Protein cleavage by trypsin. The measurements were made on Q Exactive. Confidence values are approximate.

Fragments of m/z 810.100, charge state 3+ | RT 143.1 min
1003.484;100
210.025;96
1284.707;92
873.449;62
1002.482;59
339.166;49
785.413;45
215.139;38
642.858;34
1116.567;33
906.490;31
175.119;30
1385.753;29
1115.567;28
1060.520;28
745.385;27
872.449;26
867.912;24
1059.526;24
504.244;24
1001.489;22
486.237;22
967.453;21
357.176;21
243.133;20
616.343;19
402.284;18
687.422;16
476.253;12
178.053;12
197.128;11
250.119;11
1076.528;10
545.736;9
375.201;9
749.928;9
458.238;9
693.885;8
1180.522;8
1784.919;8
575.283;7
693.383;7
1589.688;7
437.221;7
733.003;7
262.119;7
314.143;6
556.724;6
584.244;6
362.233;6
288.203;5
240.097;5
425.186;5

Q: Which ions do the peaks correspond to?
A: {"175.119": "y1", "402.284": "y3", "687.422": "y6", "1284.707": "y11", "642.858": "y11++", "1385.753": "y12", "693.383": "y12++", "749.928": "y13++", "906.490": "y16++", "243.133": "b2", "357.176": "b3", "504.244": "b4", "339.166": "b3-H2O", "486.237": "b4-H2O", "215.139": "a2", "476.253": "a4", "375.201": "internal INF", "693.885": "y12++ isotope"}

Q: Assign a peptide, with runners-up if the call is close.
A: EINFIANQLTPTWNVGLDKVR
Estimated confidence: 99%

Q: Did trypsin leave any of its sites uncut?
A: The missed-cleavage count is 1, with no cut after K19.